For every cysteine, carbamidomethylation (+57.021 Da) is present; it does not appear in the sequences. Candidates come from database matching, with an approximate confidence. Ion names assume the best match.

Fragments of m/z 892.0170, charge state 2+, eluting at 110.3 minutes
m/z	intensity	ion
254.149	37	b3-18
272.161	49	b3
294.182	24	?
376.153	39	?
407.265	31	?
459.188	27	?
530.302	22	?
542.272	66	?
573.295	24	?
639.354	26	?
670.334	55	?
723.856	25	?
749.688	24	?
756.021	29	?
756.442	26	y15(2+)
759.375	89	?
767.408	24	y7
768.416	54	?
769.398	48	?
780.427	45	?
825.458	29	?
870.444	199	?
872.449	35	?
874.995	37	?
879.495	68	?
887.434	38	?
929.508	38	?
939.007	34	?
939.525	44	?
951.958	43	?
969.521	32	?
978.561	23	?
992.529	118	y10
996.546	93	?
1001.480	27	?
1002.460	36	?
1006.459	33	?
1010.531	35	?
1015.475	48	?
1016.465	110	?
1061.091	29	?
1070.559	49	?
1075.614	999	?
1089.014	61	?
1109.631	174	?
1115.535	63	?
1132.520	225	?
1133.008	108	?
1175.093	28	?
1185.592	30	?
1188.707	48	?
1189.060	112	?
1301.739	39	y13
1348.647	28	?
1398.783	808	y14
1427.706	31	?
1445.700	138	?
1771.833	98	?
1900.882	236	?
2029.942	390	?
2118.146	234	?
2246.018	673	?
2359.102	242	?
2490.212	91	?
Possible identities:
1) GITLPPVIPAGPNNPLGR, fairly confident
Molecular formula: C81H135N23O22
Matched intensity: 16%
Backbone bonds with an ion: 5 of 17
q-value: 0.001
Neutral mass: 1782.019 Da
Residues whose order the peaks leave open: G1-T3, P6-I8, P9-G11, P12-R18
Probable second peptide in the scan: VMVTSHLGRPTEGEYNEEFSLLPVVNYLKDK, charge 4, m/z 891.96; its peaks: y6 780.43, y7 879.50, y8 978.56, y9 1075.61, y10 1188.71, b17 1900.88, b18 2029.94, b22 2490.21

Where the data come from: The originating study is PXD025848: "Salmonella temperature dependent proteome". Sampled organism(s): Salmonella enterica subsp. enterica serovar Typhimurium str. 14028S. Sample conditions: strain: 14028s (NCTC 12023); genotype: wild type; material: whole cell lysate; treatment: growth temperature 20 °C; medium: LB medium. The protease here was trypsin. MS instrument: Q Exactive.